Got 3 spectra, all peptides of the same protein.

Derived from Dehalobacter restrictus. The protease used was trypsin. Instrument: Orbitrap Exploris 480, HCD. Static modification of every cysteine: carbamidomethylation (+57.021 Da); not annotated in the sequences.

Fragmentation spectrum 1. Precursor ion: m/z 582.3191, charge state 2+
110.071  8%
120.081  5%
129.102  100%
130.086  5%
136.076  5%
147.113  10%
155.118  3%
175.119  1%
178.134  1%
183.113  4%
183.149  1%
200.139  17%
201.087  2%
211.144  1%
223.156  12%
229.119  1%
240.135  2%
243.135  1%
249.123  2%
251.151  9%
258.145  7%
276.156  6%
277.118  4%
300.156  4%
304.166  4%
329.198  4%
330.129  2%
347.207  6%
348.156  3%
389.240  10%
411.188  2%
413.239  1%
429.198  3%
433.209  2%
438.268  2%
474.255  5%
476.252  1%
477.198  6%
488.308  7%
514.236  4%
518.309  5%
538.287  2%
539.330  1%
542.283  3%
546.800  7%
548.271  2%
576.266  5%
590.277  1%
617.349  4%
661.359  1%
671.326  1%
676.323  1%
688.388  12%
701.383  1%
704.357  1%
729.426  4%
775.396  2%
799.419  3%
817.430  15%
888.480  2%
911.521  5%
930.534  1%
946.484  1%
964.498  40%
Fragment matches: y1 (147.113), y2 (276.156), y3 (389.240), y4 (488.308), y5 (617.349), y6 (688.388), y7 (817.430), y8 (964.498), y9++ (546.800), b2 (200.139), b3 (347.207), b4 (476.252), b7 (775.396), b8 (888.480), y1-H2O (129.102), y1-NH3 (130.086), y2-H2O (258.145), y7-H2O (799.419), y8-H2O (946.484), y9-NH3++ (538.287), b2-NH3 (183.113), b3-H2O (329.198), int. EA (201.087), int. EV (229.119), int. LE (243.135), int. FE-CO (249.123), int. FE (277.118), int. AEV (300.156), int. EAE (330.129), int. FEA (348.156), int. AEVL (413.239), int. EAEV (429.198), int. FEAE (477.198), immonium F (120.081)
Candidate: AKFEAEVLEK (prob. 99%)

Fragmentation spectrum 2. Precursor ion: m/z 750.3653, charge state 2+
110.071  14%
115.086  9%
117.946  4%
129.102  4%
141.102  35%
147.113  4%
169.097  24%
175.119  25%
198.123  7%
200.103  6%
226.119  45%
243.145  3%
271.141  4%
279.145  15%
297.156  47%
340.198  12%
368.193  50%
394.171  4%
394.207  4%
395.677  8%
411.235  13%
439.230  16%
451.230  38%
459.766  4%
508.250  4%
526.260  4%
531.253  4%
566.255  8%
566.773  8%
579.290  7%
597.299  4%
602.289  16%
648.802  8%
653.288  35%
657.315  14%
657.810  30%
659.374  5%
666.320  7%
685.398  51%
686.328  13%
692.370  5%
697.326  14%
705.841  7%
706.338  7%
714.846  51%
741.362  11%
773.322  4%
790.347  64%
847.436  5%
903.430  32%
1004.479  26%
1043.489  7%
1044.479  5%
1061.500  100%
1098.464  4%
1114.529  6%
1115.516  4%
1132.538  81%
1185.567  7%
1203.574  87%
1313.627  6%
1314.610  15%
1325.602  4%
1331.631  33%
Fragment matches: y1 (175.119), y3 (451.230), y4 (566.255), y5 (653.288), y6 (790.347), y7 (903.430), y8 (1004.479), y9 (1061.500), y9++ (531.253), y10 (1132.538), y10++ (566.773), y11 (1203.574), y11++ (602.289), y12 (1331.631), y12++ (666.320), y13++ (714.846), b2 (169.097), b3 (297.156), b4 (368.193), b5 (439.230), b7 (597.299), b9 (847.436), b13 (1325.602), y6-NH3 (773.322), y9-H2O (1043.489), y9-NH3 (1044.479), y10-H2O (1114.529), y10-NH3 (1115.516), y11-H2O (1185.567), y12-H2O (1313.627), y12-NH3 (1314.610), y12-H2O++ (657.315), y12-NH3++ (657.810), y13-H2O++ (705.841), y13-NH3++ (706.338), b3-H2O (279.145), b7-H2O (579.290), b8-H2O (692.370), a2 (141.102), a4 (340.198), a5 (411.235), precursor-H2O++ (741.362), int. PQ-CO (198.123), int. QA (200.103), int. PQ (226.119), int. QAA (271.141), int. PQAAGT (526.260), immonium H (110.071)
Candidate: APQAAGTIHSDFER (prob. 99%)

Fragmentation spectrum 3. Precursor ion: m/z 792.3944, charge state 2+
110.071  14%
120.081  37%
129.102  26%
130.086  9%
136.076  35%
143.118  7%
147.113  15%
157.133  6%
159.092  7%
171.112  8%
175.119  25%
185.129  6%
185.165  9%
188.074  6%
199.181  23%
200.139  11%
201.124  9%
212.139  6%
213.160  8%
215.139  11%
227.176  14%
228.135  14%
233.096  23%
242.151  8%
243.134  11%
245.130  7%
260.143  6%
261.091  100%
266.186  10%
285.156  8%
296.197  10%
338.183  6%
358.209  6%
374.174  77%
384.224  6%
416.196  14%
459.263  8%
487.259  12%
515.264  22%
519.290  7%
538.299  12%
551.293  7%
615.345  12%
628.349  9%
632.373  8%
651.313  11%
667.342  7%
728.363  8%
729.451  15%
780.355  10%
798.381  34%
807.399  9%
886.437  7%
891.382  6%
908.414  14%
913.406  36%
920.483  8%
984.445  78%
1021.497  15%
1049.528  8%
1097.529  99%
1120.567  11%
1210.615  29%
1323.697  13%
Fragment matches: y1 (175.119), y2 (338.183), y4 (538.299), y5 (667.342), y6 (798.381), y7 (913.406), y8 (984.445), y9 (1097.529), y10 (1210.615), y11 (1323.697), b2 (261.091), b3 (374.174), b4 (487.259), a2 (233.096), a4 (459.263), int. LA-CO (157.133), int. LA (185.129), int. LI-CO (199.181), int. TV (201.124), int. EL-CO (215.139), int. LI (227.176), int. EL (243.134), immonium Y (136.076)
Candidate: MELILADMETVYR (prob. 99%)

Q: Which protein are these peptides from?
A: Ribosome-binding ATPase YchF (ychF, A0A857DLG0).

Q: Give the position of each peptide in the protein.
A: MELILADMETVYR (130-142), AKFEAEVLEK (158-167), APQAAGTIHSDFER (304-317).

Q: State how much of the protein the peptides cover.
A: 10% coverage, from 37 of 366 residues.